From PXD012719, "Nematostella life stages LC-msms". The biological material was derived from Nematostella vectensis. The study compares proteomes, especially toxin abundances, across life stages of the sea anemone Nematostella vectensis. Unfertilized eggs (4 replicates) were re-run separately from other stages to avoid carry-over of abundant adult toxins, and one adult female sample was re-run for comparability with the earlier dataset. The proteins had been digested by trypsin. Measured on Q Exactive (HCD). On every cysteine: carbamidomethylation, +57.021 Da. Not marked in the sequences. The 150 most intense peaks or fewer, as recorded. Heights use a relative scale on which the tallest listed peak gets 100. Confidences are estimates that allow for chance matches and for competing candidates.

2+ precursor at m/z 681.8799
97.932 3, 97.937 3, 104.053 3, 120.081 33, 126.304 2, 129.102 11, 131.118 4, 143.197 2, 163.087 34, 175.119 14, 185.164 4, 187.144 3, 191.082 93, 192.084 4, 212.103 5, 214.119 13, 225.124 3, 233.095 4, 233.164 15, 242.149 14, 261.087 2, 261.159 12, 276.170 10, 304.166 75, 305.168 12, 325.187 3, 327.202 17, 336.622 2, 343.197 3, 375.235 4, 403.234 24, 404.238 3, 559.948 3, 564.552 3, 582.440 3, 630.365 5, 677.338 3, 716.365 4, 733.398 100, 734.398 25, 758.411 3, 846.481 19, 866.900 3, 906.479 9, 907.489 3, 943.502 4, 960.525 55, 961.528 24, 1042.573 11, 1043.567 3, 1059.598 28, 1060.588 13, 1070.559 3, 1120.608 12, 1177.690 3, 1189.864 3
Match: (carb)-FIVNLPNFTVR - good
Precursor mass error: -0.2 ppm
Matched intensity: 80%
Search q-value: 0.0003
Neutral mass: 1361.745 Da
Residues the ladder does not order: P6-F8, T9-V10
Fragment assignments: 733.398 = y6; 191.082 = b1; 304.166 = b2; 960.525 = y8; 163.087 = a1; 120.081 = immonium F; 1059.598 = y9; 734.398 = y6 isotope; 403.234 = b3; 961.528 = y8 isotope; 846.481 = y7; 327.202 = int(IVN); 175.119 = y1; 214.119 = int(VN); 305.168 = b2 isotope; 1042.573 = y9-NH3; 276.170 = a2; 630.365 = b5; 212.103 = int(PN); 943.502 = y8-NH3; 716.365 = y6-NH3; 375.235 = y3; 192.084 = b1 isotope; 325.187 = int(NLP); 404.238 = b3 isotope